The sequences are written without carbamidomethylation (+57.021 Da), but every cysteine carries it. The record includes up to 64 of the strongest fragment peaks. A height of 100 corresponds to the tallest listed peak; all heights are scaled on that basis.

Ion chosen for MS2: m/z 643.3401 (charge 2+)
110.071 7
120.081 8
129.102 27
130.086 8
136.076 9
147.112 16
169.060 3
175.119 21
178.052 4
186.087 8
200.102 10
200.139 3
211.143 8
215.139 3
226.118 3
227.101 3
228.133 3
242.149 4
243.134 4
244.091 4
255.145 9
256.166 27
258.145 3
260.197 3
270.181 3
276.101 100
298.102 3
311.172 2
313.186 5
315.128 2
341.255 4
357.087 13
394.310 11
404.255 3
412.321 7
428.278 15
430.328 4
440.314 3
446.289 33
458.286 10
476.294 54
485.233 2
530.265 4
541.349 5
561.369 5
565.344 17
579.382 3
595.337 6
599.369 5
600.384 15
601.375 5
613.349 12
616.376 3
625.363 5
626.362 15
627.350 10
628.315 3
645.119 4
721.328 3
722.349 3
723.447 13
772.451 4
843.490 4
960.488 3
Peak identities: 147.112 (y1 +K); 772.451 (y7); 843.490 (y8 +A); 186.087 (b2 +AN); 315.128 (b3 +E); 129.102 (y1-H2O); 130.086 (y1-NH3); 341.255 (y3-H2O); 169.060 (b2-NH3); 298.102 (b3-NH3)
Proposed peptide: ANEQADANIIVK
Match confidence: 90%
Also possible: none close
Chemical formula: C54H92N16O20
Theoretical neutral mass: 1284.6674 Da
Precursor mass error: -1.3 ppm
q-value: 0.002
Residues the ladder does not order: A1-N2, D6-V11

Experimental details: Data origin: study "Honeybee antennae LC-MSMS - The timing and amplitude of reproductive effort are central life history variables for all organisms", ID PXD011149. Derived from Apis mellifera. Digest: trypsin. These spectra were measured on Q Exactive.